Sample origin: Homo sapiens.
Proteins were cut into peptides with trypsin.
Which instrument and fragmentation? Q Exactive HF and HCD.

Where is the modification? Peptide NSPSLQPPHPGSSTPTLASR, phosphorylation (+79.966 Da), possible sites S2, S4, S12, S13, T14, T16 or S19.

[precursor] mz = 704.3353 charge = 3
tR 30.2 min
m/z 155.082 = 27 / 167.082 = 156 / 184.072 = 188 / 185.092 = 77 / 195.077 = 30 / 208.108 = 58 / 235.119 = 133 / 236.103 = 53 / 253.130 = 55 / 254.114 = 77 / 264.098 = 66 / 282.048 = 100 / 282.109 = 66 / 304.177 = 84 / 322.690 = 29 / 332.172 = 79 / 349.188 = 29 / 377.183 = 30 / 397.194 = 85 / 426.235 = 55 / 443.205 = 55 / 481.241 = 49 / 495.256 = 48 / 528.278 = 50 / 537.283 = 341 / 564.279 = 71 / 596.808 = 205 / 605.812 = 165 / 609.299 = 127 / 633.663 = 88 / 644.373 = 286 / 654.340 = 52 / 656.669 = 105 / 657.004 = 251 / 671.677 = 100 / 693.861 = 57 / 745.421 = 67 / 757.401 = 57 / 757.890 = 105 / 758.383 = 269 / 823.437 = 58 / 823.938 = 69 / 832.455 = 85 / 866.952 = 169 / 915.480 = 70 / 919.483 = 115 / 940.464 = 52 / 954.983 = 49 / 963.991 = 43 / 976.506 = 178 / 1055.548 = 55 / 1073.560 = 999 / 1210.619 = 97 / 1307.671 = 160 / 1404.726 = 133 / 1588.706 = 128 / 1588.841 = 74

The peptide is NS[Phospho]PSLQPPHPGSSTPTLASR, with the modification on S2. On the basis of b2 at 282.048, y17^2 at 866.952 and y18^2 at 915.480, the site that fits is S2, not S4. Modification at S2 explains y11^2 at 537.283, y10 at 976.506 and y11 at 1073.560; modification at S12 does not. S2, not S13, is consistent with y11^2 at 537.283, y10 at 976.506 and y11 at 1073.560.

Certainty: firm
Identified fragments:
- 644.373: y6
- 322.690: y6^2
- 745.421: y7
- 832.455: y8
- 919.483: y9
- 976.506: y10
- 1073.560: y11
- 537.283: y11^2
- 1210.619: y12
- 605.812: y12^2
- 1307.671: y13
- 654.340: y13^2
- 1404.726: y14
- 823.437: y16^2
- 866.952: y17^2
- 915.480: y18^2
- 282.048: b2
- 1055.548: y11-H2O
- 528.278: y11-H2O^2
- 596.808: y12-H2O^2
- 693.861: y14-H2O^2
- 757.890: y15-H2O^2
- 758.383: y15-NH3^2
- 184.072: b2-H3PO4
- 481.241: b5-H3PO4
- 609.299: b6-H3PO4
- 940.464: b9-H3PO4
- 671.677: parent-H3PO4^3
- 155.082: int PG
- 167.082: int PS-H2O
- 185.092: int PS
- 235.119: int PH
- 332.172: int PPH
- 426.235: int PSLQ
- 823.938: y16^2 isotope